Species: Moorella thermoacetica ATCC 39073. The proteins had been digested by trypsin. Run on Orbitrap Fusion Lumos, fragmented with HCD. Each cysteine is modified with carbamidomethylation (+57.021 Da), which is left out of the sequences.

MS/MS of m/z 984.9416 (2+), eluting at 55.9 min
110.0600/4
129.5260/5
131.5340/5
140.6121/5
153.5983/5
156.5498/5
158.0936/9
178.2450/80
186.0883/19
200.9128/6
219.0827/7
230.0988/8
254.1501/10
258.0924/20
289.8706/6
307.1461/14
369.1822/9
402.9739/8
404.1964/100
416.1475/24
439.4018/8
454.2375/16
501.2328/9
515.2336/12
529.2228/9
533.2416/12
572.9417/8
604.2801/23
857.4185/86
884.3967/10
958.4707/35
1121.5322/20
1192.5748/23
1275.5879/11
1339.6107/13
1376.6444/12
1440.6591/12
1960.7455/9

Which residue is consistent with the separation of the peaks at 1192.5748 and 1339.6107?
Difference 147.0359, in line with methionine (M) with oxidation (residue mass 147.0354).

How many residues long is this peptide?
It has 18 residues.

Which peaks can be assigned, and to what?
ion	m/z
y2 +CK	307.1461
y3 +P	404.1964
y4 +E	533.2416
y5 +A	604.2801
y8 +PGV	857.4185
y9 +T	958.4707
y10 +Y	1121.5322
y11 +A	1192.5748
y12 +M[Oxidation]	1339.6107
y13 +T	1440.6591
b2 +NA	186.0883
b4 +DD	416.1475
b5 +L	529.2228
y4-H2O	515.2336
a2	158.0936
a5	501.2328
int. M[Oxidation]A	219.0827
int. PC-CO	230.0988
int. PGV	254.1501
int. PC	258.0924

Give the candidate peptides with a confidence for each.
* NADDLTM[Oxidation]AYTPGVAEPCK - 99%

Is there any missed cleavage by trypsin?
Zero missed sites.

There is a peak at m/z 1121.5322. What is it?
The identity of the m/z 1121.5322 peak is y10: the last 10 residues (YTPGVAEPCK), charge 1+.

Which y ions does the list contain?
y2, y3, y4, y5, y8, y9, y10, y11, y12 and y13.

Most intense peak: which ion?
The peak at m/z 404.1964 is assigned to y3, which represents the last 3 residues (PCK), charge 1+.